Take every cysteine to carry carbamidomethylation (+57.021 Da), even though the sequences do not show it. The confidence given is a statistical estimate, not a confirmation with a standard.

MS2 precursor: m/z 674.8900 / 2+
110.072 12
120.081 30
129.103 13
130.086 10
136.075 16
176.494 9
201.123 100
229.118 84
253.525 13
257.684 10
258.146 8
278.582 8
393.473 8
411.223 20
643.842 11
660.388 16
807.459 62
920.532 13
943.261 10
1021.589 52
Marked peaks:
120.08  Imm-F
129.10  y1-H2O
130.09  y1-NH3
201.12  a2
229.12  b2
258.15  y2-H2O
411.22  b4-H2O
660.39  y6
807.46  y7
920.53  y8
1021.59  y9
Candidates: {"DLVTIFATVIEK": "good"}
Mods: none; Formula: C63H105N13O19; Theoretical neutral mass: 1347.7650 Da; Precursor mass error: +0.4 ppm; Bonds covered: 5 of 11; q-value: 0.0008; Neutral mass: 1347.765 Da; Residues the ladder does not order: D1-L2, A7-K12

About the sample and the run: Species sampled: Nematostella vectensis. Enzymatic digestion was performed using trypsin. The instrument used was Q Exactive. Peaks come from MaxQuant's processed lists, in which most multiply charged fragments are given as 1+.